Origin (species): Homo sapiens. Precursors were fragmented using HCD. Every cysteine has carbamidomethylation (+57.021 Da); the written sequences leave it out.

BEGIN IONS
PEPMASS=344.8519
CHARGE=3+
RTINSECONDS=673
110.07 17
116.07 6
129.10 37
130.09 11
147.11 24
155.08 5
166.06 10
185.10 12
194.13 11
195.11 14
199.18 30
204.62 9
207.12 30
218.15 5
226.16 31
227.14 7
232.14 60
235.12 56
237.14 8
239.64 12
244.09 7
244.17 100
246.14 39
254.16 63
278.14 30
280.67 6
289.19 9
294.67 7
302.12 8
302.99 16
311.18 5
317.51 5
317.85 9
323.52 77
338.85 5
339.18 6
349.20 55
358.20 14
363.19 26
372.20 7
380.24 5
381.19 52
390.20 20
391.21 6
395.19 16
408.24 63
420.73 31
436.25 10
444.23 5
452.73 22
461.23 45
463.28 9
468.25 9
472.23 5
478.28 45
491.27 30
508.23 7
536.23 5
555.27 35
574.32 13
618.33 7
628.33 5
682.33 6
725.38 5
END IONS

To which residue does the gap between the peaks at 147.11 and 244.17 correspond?
Gap of 97.06 observed, consistent with residue mass 97.05 for proline (P).

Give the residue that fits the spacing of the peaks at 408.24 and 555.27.
A gap of 147.03 fits methionine (M) with oxidation, residue mass 147.04.

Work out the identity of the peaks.
147.11 y1 +K; 244.17 y2 +P; 478.28 y4 +PH; 239.64 y4^2+; 682.33 y6 +GM[+15.9949]; 390.20 y7^2+ +P; 468.25 y8^2+ +R; 254.16 b2 +PR; 408.24 b4 +PG; 204.62 b4^2+; 555.27 b5 +M[+15.9949]; 278.14 b5^2+; 395.19 b7^2+ +PH; 129.10 y1-H2O; 130.09 y1-NH3; 226.16 y2-H2O; 227.14 y2-NH3; 618.33 y6-CH4SO; 358.20 y7-CH4SO^2+; 436.25 y8-CH4SO^2+; 237.14 b2-NH3; 391.21 b4-NH3; 491.27 b5-CH4SO; 725.38 b7-CH4SO; 380.24 a4; 323.52 prec-CH4SO^3+; 338.85 prec-H2O^3+; 339.18 prec-NH3^3+; 302.12 int PGM[+15.9949]; 311.18 int RPG; 536.23 int PGM[+15.9949]PH; 110.07 imm(H)

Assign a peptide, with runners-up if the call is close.
PRPGM[+15.9949]PHPK
Match probability: 0.99

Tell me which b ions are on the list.
b2, b4, b5 and b7.

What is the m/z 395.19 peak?
The peak at m/z 395.19 is assigned to b7^2+, which represents the first 7 residues (PRPGMPH), charge 2+.

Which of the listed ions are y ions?
y1, y2, y4, y6, y7 and y8.